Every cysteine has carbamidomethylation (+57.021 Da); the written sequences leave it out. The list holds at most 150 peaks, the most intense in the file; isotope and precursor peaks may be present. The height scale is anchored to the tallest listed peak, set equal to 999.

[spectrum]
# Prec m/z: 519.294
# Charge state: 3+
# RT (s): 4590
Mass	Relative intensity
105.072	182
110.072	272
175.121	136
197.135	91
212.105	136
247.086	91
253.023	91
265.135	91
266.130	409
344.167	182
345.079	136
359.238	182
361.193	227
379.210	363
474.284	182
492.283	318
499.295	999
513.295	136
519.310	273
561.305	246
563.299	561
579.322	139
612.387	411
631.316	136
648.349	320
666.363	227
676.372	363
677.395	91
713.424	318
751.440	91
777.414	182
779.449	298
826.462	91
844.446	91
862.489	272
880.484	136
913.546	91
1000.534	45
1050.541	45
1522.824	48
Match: HQLISSLTLGM(+15.99)ALR (near certain)
Mods: oxidation on M11
Chemical formula: C67H118N20O20S
Matched intensity: 70%
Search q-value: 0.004
Stretches of unproven order: H1-L3, G10-M11, A12-L13
Ion assignments: imm(H) 110.07, y1 175.12, y3 359.24, b3-H2O 361.19, b3 379.21, b4-H2O 474.28, b4 492.28, y5-CH4SO 499.30, precursor-H2O^3 513.30, b5-H2O 561.31, y5 563.30, b5 579.32, b6-H2O 648.35, b6 666.36, y6 676.37, y7-CH4SO 713.42, a7 751.44, y7 777.41, b7 779.45, b8-H2O 862.49, b8 880.48, y9-CH4SO 913.55

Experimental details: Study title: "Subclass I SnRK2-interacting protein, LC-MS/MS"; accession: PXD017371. Sample origin: Arabidopsis thaliana. Experimental condition: material: seedlings, GFP immunoprecipitate; extract: anti-GFP co-immunoprecipitation. Digestion enzyme: trypsin. Instrument: TripleTOF 5600.